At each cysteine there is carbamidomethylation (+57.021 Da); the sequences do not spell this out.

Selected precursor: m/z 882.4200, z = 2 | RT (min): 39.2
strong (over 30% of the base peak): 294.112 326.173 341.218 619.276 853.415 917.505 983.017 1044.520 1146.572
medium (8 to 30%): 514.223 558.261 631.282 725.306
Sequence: NLLFCPDAITPEVMGS
Assignment confidence: 90%
Lower-ranked matches: none
Mods: only the fixed ones | Molecular formula: C77H122N18O25S2 | Theoretical neutral mass: 1762.8270 Da | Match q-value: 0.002 | Protein: non-specific serine/threonine protein kinase (MXAN_4841, Q1D2X1) | Residues: 262-277 | Order not shown by the fragments: N1-L3, F4-I9, P11-V13, M14-S16
Annotated peaks: y3 294.112; int(PEV) 326.173; b3 341.218; y6 619.276; b5-NH3 631.282; b9 1044.520

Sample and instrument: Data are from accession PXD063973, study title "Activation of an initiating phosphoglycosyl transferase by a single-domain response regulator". Organism(s): Myxococcus xanthus DK 1622. Recorded for this sample: strain: DK1622 background; material: cells. Proteins were subjected to digestion with trypsin. Fragmentation was carried out by HCD, with Orbitrap Exploris 480 as the instrument.